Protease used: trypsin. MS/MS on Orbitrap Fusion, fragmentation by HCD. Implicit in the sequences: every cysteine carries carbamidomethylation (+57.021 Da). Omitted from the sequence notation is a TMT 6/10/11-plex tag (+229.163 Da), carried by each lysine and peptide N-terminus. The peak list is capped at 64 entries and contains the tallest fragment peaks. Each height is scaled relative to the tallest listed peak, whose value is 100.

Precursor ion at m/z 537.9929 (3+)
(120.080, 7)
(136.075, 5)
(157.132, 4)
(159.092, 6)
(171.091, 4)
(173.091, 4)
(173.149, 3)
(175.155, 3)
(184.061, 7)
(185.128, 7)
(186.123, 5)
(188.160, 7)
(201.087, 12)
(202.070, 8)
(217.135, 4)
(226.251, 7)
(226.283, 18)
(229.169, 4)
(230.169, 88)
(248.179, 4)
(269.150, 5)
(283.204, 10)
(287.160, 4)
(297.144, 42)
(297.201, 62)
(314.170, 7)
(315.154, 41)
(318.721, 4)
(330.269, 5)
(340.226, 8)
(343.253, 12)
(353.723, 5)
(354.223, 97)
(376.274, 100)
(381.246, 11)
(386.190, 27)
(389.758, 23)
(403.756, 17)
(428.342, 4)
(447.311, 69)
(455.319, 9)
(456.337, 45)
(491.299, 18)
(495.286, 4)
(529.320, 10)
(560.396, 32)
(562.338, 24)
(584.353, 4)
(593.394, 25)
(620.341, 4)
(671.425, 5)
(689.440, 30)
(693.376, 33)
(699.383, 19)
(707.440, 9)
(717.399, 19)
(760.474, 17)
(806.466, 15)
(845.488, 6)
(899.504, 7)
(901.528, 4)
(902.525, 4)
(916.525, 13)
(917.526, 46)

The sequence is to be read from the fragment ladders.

The precursor ion at m/z 537.9929 carries charge 3+, so its neutral mass is 1610.957 Da.

The y ladder begins at 19.018 (water plus a proton) and is read from the C-terminus:
y1 376.274: +357.256 = K(+229.16)
y2 491.299: +115.025 = D
y3 562.338: +71.039 = A
y4 693.376: +131.038 = M
y5 806.466: +113.090 = L/I
Taking the last y ion from MH+ leaves 805.50 = a gap, not read here

The b ions, taken from the N-terminus, build up from a proton (1.007):
b1 343.253: +342.246 = L/I with the terminal +229.16
b2 456.337: +113.084 = L/I
b3 593.394: +137.057 = H
b4 707.440: +114.046 = N

Across the two ladders, b 707.440 to the complement of y 806.466: 99.07 = V

The matched peptide reads LLHNVLMADK and has a calculated mass of 1610.958 Da. Caveat: nothing in these steps tells L from I.

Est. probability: 99%
Fragment assignments:
- 230.169: intact tag
- 297.201: b3++
- 343.253: b1
- 354.223: b4++
- 376.274: y1
- 403.756: b5++
- 428.342: a2
- 456.337: b2
- 491.299: y2
- 562.338: y3
- 593.394: b3
- 693.376: y4
- 707.440: b4
- 806.466: y5